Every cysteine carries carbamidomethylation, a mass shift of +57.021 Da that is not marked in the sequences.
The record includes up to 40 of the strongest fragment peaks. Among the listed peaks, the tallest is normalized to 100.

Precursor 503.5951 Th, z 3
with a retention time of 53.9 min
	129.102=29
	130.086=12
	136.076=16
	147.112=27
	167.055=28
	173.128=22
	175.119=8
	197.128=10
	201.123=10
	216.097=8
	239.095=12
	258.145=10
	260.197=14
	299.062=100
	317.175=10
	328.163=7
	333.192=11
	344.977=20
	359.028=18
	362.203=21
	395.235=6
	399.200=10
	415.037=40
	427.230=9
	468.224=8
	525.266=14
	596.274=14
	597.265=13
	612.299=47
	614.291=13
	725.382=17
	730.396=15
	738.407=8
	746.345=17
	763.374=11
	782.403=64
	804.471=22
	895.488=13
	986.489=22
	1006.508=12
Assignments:
129.102  y1-18
130.086  y1-17
136.076  Y immonium
147.112  y1
173.128  internal LS-28
201.123  internal LS
216.097  internal SQ
258.145  y2-17
328.163  b3
362.203  y3
399.200  b4
468.224  b5-18
525.266  y4
596.274  b6-18
597.265  b6-17
612.299  y5
614.291  b6
725.382  y6
782.403  y7
895.488  y8
Ranked matches: {"VNNASQIGLSYSQK": "confident, 99%"}
Modifications: none | Molecular formula: C64H105N19O23 | Monoisotopic mass: 1507.7631 Da | Intensity explained: 49% | Bond coverage: 9 of 13 | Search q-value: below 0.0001 | Protein: Uncharacterized protein (g.21870, A0A1B6G7T5) | Location: 235-248 | Order taken from the database: V1-N3, S5-Q6, S12-Q13

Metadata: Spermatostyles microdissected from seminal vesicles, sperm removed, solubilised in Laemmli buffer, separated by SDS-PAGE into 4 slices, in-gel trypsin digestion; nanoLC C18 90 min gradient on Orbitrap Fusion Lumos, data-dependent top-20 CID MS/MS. Sample details: organism: Cuerna striata; material: spermatostyles (pooled from several males); extract: SDS-PAGE gel slice, in-gel tryptic digest; fraction: gel slice 2. Proteolysis: trypsin. Run on Orbitrap Fusion Lumos.